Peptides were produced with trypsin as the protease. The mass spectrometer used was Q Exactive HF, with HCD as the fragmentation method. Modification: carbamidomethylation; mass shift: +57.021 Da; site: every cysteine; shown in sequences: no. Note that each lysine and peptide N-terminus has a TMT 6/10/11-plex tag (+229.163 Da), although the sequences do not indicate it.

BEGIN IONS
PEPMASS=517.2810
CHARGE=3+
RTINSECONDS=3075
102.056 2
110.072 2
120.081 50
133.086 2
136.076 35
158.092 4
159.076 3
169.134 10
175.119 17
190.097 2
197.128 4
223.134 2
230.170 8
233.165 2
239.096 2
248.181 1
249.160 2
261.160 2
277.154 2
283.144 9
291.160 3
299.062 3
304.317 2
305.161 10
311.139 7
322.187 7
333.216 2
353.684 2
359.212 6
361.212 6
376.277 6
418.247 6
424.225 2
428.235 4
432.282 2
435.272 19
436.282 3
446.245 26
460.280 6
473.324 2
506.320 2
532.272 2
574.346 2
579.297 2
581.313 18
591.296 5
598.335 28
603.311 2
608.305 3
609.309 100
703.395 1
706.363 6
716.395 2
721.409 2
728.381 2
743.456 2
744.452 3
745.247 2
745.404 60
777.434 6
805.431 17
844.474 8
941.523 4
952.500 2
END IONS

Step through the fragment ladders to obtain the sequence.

At charge 3+, a precursor m/z of 517.2810 gives a neutral mass of 1548.821 Da.

y series, C-terminal residue first, counted from water plus a proton (19.018):
y1 175.119: +156.101 = R
y2 322.187: +147.068 = F
y3 435.272: +113.085 = L/I
y4 598.335: +163.063 = Y
y5 745.404: +147.069 = F
y6 844.474: +99.070 = V
y7 941.523: +97.049 = P
Last y -> MH+ (whole peptide): 608.31 = a gap (residues unknown)

b ladder (N-terminus first), start = proton (1.007):
b1 359.212: +358.205 = E with the terminal +229.16
b2 446.245: +87.033 = S
b3 609.309: +163.064 = Y
b4 706.363: +97.054 = P
b5 805.431: +99.068 = V
b6 952.500: +147.069 = F

The matching peptide is ESYPVFYLFR; 1548.818 Da is its calculated mass. These steps cannot tell L from I.

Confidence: 0.99
Peak assignments:
Imm-E: 102.056
Imm-F: 120.081
Imm-Y: 136.076
y1-NH3: 158.092
PV-CO internal: 169.134
y1: 175.119
PV internal: 197.128
cleaved tag: 230.170
LF-CO internal: 233.165
YL-CO internal: 249.160
LF internal: 261.160
YL internal: 277.154
FY-CO internal: 283.144
y4-NH3^2+: 291.160
y2-NH3: 305.161
FY internal: 311.139
y2: 322.187
b1: 359.212
a2: 418.247
FYL internal: 424.225
b2-H2O: 428.235
y3: 435.272
b2: 446.245
a3: 581.313
b3-H2O: 591.296
y4: 598.335
b3: 609.309
b4: 706.363
y5-NH3: 728.381
y5: 745.404
a5: 777.434
b5: 805.431
y6: 844.474
y7: 941.523
b6: 952.500
Likely also present: YLQSLLAEVER, 3+, precursor 517.30. Ions: b2 506.320, y4 532.272, y5 603.311, y6 716.395, b4 721.409